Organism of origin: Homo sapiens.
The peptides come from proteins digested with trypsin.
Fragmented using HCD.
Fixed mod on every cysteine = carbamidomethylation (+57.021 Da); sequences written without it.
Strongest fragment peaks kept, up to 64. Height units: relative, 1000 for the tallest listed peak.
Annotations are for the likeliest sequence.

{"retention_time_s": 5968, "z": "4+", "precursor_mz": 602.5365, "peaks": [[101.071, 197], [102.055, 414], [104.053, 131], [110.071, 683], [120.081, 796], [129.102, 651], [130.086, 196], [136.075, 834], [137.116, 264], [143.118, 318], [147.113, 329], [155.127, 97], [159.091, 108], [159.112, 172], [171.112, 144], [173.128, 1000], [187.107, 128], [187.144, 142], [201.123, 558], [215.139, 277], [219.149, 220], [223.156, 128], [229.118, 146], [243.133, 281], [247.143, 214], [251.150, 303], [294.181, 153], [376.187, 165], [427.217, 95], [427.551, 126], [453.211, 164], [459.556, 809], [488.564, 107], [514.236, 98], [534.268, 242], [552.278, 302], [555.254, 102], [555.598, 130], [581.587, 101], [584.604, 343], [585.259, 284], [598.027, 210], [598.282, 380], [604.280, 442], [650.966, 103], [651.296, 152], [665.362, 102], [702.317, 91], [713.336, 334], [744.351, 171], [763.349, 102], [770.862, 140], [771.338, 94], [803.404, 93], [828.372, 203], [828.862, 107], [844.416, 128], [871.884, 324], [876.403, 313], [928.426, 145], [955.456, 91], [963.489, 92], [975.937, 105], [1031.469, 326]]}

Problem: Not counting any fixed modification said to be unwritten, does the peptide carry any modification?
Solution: Yes. On the peptide: deamidation on N12.

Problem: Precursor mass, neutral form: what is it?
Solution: In daltons, 2406.117, from (m/z − 1.00728) × 4.

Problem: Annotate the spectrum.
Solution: imm. E (102.055); imm. H (110.071); imm. F (120.081); y1-H2O (129.102); y1-NH3 (130.086); imm. Y (136.075); y1 (147.113); int(SV-CO) (159.112); int(LS-CO) (173.128); int(SV) (187.107); int(LS) (201.123); a2 (223.156); int(LD) (229.118); b2 (251.150); y2 (294.181); b4 (453.211); b12^3 (459.556); b13^3 (488.564); y13^3 (514.236); b5-H2O (534.268); b5 (552.278); b15^3 (555.254); y15^3 (581.587); p-H2O^4 (598.027); p-NH3^4 (598.282); b18^3 (650.966); b18^3 M+1 (651.296); b6 (665.362); y12^2 (702.317); y6 (744.351); y13^2 (770.862); y14^2 (828.372); y15^2 (871.884); y16^2 (928.426); b18^2 (975.937); y9 (1031.469)

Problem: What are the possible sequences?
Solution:
- HLDSVLSDHTRN[+0.9840]SAEGTEYFK (99%)

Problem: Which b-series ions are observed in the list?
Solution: b2, b4, b5, b6, b12, b13, b15 and b18.

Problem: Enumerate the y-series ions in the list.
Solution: y1, y2, y6, y9, y12, y13, y14, y15 and y16.

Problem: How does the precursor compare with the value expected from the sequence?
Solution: By calculation the m/z is 602.5345, which means an error of +3.4 ppm.